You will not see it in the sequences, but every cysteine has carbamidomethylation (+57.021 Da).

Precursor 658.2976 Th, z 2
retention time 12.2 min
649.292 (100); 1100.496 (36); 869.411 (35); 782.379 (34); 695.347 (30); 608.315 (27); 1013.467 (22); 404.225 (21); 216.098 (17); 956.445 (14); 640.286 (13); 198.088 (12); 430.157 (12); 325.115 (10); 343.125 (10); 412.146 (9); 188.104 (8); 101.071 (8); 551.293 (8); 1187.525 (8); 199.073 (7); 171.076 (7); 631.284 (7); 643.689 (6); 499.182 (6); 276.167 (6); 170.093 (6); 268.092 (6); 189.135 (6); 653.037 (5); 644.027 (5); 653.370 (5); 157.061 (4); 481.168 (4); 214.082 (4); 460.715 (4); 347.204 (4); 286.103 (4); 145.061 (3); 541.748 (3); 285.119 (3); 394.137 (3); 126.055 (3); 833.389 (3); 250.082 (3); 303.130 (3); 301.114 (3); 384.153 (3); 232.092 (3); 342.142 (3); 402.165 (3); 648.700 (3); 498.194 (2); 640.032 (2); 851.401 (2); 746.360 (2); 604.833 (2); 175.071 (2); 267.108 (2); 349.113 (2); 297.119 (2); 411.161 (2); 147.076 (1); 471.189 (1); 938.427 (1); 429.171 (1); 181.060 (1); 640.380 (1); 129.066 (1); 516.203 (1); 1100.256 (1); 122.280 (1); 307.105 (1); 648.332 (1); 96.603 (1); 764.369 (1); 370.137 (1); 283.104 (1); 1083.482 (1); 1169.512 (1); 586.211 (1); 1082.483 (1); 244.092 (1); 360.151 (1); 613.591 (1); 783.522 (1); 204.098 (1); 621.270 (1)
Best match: QSSGSSSSGFGASR[+14.0157]
Match probability: 0.99
Modifications: methylation on R14; Molecular formula: C51H82N18O23; Error: +0.5 ppm; Matched intensity: 76%; Bonds covered: 13 of 13; From protein: ATP-dependent RNA helicase DDX3Y (DDX3Y, O15523); Position in protein: 602-615; Measured neutral mass: 1314.581 Da; Stretches of unproven order: none
Fragment assignments: 101.071: a1, 129.066: int. GA, 145.061: int. SG, 147.076: int. SS-CO, 157.061: int. SS-H2O, 175.071: int. SS, 188.104: a2, 189.135: y1, 198.088: b2-H2O, 199.073: b2-NH3, 214.082: int. SSG-H2O, 216.098: b2, 232.092: int. SSG, 276.167: y2, 285.119: b3-H2O, 286.103: b3-NH3, 303.130: b3, 342.142: b4-H2O, 343.125: b4-NH3, 347.204: y3, 360.151: b4, 404.225: y4, 429.171: b5-H2O, 430.157: b5-NH3, 516.203: b6-H2O, 541.748: y12-H2O++, 551.293: y5, 608.315: y6, 649.292: parent-H2O++, 695.347: y7, 764.369: y8-H2O, 782.379: y8, 851.401: y9-H2O, 869.411: y9, 938.427: y10-H2O, 956.445: y10, 1013.467: y11, 1082.483: y12-H2O, 1083.482: y12-H2O iso1, 1100.496: y12, 1169.512: y13-H2O, 1187.525: y13

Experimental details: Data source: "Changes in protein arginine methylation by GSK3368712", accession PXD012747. Sampled organism(s): Homo sapiens. Proteins were cut into peptides with trypsin. Tandem mass spectra were obtained by HCD.